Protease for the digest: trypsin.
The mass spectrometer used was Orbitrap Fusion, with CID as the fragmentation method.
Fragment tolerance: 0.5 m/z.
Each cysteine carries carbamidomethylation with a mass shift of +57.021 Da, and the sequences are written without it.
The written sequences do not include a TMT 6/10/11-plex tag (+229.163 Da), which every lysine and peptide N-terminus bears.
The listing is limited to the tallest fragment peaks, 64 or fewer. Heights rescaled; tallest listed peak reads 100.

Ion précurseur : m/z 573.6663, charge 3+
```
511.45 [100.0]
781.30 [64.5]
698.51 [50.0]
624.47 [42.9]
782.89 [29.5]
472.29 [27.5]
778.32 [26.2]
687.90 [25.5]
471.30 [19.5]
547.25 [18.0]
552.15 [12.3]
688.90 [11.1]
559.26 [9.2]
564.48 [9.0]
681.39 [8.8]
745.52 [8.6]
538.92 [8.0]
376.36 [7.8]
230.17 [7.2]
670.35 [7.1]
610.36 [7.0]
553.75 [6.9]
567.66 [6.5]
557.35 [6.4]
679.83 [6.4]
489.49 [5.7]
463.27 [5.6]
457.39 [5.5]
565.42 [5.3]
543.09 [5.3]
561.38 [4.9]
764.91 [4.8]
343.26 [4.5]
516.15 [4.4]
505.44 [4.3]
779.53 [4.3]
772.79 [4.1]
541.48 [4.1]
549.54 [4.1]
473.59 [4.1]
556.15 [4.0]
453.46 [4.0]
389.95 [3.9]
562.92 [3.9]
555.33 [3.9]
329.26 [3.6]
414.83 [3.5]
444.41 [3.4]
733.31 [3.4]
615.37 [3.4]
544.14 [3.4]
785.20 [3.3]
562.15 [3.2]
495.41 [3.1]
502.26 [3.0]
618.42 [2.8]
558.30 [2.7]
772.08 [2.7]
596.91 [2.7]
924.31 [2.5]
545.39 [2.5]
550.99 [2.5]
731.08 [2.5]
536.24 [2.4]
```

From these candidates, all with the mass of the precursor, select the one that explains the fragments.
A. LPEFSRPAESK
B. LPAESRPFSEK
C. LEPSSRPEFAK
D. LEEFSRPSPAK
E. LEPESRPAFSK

E fits best. b and y ion matches: 6 for A, 6 for B, 6 for C, 6 for D and 15 for E.

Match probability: 0.99
Assignments: 376.36 y1, 463.27 y2, 610.36 y3, 681.39 y4, 778.32 y5, 511.45 y7(2+), 624.47 y9(2+), 343.26 b1, 472.29 b2, 698.51 b4, 471.30 b6(2+)